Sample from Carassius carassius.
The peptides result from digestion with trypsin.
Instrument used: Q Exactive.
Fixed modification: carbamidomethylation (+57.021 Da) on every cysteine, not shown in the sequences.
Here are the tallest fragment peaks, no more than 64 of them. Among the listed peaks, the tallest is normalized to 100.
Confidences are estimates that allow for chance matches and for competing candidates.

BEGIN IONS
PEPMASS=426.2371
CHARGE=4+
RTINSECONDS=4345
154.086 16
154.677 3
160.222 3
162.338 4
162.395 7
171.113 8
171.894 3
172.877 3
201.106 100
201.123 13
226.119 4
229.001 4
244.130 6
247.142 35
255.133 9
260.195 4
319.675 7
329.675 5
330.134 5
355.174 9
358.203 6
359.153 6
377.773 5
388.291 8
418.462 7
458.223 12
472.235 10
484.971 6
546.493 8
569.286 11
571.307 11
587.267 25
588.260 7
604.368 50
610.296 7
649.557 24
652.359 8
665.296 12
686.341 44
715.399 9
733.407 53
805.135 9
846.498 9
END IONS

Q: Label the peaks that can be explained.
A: y6 = 733.407; y5 = 604.368; internal-KDDV = 458.223; y7 = 846.498; y6-H2O = 715.399; y3 = 388.291; b2 = 171.113; y11^2 = 652.359; y6-H2O^2 = 358.203; internal-KDD = 359.153; y2 = 260.195

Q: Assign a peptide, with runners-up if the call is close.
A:
* GIDIKDDVLETDKLK [99%]

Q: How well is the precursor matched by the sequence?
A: Taking 426.2372 as the calculated m/z, the error equals -0.2 ppm.

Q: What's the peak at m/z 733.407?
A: Peak m/z 733.407 -> y6: the last 6 residues (ETDKLK), charge 1+.